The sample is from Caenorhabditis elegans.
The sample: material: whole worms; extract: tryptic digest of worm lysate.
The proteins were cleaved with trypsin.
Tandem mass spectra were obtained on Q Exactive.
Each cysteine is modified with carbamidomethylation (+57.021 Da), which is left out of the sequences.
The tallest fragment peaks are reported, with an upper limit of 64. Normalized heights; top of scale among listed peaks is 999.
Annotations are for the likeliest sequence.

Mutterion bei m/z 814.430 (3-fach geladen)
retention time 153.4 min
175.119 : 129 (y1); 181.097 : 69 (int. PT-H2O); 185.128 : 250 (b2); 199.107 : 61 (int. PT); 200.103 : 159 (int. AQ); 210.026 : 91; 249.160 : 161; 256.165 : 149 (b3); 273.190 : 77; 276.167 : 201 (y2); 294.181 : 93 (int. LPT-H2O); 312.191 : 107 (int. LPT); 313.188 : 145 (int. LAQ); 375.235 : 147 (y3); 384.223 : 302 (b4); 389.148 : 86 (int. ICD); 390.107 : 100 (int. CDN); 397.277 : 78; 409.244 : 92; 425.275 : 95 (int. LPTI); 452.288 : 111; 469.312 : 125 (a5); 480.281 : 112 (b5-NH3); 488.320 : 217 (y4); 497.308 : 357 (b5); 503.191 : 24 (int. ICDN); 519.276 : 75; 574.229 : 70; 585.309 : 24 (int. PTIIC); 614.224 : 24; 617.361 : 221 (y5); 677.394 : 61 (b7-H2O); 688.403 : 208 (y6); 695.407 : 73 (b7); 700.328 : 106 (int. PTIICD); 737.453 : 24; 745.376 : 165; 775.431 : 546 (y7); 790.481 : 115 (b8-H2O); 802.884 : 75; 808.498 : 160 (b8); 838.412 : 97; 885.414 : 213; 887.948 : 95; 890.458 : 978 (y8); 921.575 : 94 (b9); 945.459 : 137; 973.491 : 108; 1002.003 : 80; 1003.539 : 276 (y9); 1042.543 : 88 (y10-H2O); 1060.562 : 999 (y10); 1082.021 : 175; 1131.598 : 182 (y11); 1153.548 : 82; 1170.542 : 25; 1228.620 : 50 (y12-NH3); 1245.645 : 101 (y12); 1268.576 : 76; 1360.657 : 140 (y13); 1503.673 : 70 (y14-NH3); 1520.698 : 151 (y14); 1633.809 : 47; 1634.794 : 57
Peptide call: ALAQLPTIICDNAGLDSAELVTR
Probability: 99%
Mods: only the fixed ones | Theoretical neutral mass: 2440.2632 Da | Matched intensity: 77% | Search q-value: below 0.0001 | Source protein: T-complex protein 1 subunit beta (cct-2, P47207) | Taxon: Caenorhabditis elegans | Order not shown by the fragments: A1-L2, P6-T7